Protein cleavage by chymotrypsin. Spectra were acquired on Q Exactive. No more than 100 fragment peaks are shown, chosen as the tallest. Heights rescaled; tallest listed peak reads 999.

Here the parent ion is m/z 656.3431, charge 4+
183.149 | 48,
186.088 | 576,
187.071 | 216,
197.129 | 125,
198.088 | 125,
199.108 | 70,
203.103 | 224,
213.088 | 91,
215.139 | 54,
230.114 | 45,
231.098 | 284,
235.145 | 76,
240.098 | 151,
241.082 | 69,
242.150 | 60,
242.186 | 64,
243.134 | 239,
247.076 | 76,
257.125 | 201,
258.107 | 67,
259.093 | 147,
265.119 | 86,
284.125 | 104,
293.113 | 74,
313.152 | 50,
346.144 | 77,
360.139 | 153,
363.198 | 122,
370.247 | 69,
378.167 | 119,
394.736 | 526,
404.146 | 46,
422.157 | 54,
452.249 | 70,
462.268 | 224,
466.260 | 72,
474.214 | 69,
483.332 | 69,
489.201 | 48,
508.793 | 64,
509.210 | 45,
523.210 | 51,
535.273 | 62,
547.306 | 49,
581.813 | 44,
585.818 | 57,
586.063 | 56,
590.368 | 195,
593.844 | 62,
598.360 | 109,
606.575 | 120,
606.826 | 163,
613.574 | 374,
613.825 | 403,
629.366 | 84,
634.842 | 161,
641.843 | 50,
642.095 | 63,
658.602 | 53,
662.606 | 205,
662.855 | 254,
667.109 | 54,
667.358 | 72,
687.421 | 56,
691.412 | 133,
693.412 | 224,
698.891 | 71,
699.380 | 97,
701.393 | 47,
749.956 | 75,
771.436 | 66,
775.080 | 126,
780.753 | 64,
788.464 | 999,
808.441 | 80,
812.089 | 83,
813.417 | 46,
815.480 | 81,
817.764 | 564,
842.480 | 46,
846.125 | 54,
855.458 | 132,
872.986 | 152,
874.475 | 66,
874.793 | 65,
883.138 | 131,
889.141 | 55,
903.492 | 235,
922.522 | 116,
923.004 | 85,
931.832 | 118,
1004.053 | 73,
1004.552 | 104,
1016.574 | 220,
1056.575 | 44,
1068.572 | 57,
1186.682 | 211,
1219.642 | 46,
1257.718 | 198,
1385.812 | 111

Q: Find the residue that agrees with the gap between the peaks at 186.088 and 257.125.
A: The gap amounts to 71.037; the matching residue is alanine (A) at residue mass 71.037.

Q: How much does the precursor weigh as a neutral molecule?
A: The m/z less the proton mass (1.00728), all multiplied by 4, is 2621.343 Da.

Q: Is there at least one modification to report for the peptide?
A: None to report.

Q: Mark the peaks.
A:
  788.464 y7
  186.088 b2
  394.736 y7++
  231.098 internal TE
  903.492 y8
  693.412 y13++
  462.268 y4
  203.103 internal TE-CO
  1016.574 y9
  1186.682 y11
  257.125 b3
  1257.718 y12
  590.368 y5
  360.139 internal TEE
  872.986 y16++
  240.098 b3-NH3
  259.093 internal EE
  691.412 y6
  363.198 y3
  378.167 internal YVD
  922.522 y17++
  1385.812 y13
  1004.552 y18++ iso1
  213.088 internal DP
  265.119 internal EY-CO
  629.366 y12++
  815.480 y15++
  346.144 internal VDM
  247.076 internal DM
  749.956 y14++
  293.113 internal EY
  1004.053 y18++
  452.249 y8++
  199.108 internal PT
  370.247 internal IKAG
  241.082 internal EE-H2O
  771.436 y7-NH3
  874.793 precursor+++
  242.186 internal IK
  508.793 y9++
  593.844 y11++
  242.150 internal AGI
  1068.572 y19++
  422.157 internal EEY
  404.146 internal EEY-H2O
  509.210 internal YVDM

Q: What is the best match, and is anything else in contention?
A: NAATEEYVDMIKAGIIDPTKVSRT
P(correct): 99%

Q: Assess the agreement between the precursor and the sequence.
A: The m/z should be 656.3415 in theory, so the error is +2.4 ppm.

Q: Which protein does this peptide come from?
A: Chaperonin GroEL (groEL, A0A0K2G9S5), residues 478 to 501.